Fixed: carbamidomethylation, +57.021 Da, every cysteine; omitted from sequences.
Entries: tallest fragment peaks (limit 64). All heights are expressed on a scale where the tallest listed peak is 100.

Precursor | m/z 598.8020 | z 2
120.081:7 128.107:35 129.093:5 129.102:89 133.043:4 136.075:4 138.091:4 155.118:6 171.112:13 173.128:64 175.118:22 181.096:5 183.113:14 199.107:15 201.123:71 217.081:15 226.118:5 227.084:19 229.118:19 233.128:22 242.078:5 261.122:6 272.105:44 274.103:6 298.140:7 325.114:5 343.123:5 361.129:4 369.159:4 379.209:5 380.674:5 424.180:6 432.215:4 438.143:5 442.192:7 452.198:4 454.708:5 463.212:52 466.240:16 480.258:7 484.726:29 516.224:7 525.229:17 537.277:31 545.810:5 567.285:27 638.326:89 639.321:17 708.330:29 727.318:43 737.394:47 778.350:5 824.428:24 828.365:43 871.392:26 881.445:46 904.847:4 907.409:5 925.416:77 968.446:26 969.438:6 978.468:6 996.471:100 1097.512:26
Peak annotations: 175.118: y1; 379.209: y3; 466.240: y4; 537.277: y5; 638.326: y6; 737.394: y7; 824.428: y8; 881.445: y9; 996.471: y10; 1097.512: y11; 201.123: b2; 978.468: y10-18; 183.113: b2-18; 298.140: b3-18; 442.192: b5-18; 173.128: a2; 217.081: internal TD; 274.103: internal TDG; 120.081: imm(F)
Putative IDs:
1. VTDGSVTASGFR (99%)
PTMs: none
Chemical formula: C50H81N15O19
Theoretical neutral mass: 1195.5833 Da
Bonds covered: 10 of 11
Species: Homo sapiens
Observed mass: 1195.589 Da

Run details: Source organism: Homo sapiens. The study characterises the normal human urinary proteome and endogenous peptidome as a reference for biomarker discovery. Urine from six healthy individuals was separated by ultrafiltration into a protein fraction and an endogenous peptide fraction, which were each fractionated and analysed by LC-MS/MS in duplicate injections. Conditions of this sample: material: urine; clinical group: healthy; extract: protein fraction (ultrafiltration retentate, digested); fraction: fraction 3-5; method: LC-MS/MS, Q Exactive. Fragmentation method: HCD.